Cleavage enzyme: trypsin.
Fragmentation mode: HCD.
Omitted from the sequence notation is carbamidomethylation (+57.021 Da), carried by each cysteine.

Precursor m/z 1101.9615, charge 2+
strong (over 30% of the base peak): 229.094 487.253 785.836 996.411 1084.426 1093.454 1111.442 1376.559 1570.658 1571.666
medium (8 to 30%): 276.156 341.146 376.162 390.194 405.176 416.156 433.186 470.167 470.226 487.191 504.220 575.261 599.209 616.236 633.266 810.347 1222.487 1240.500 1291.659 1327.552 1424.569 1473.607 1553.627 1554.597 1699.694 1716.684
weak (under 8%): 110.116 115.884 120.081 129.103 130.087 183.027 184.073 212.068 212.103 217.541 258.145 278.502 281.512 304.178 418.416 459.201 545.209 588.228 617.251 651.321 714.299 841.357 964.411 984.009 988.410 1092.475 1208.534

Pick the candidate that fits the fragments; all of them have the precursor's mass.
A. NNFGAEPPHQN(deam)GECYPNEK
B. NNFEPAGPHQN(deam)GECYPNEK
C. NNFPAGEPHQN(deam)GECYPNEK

The answer is A, NNFGAEPPHQN(deam)GECYPNEK.

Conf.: 99%
Fragment matches: 120.081 imm. F; 129.103 y1-H2O; 130.087 y1-NH3; 212.068 b2-NH3; 212.103 internal PN; 229.094 b2; 258.145 y2-H2O; 276.156 y2; 341.146 internal PNE; 376.162 b3; 390.194 y3; 405.176 internal FGAE; 416.156 b4-NH3; 433.186 b4; 470.226 y4-NH3; 487.191 b5-NH3; 487.253 y4; 504.220 b5; 575.261 internal PPHQN(deam); 616.236 b6-NH3; 633.266 b6; 785.836 y13++; 810.347 y6; 841.357 y14-H2O++; 996.411 y8; 1092.475 b10; 1093.454 p-NH3++; 1111.442 y9; 1222.487 y10-NH3; 1376.559 y11; 1473.607 y12; 1553.627 b14; 1570.658 y13; 1571.666 y13 13C; 1699.694 y14; 1716.684 b15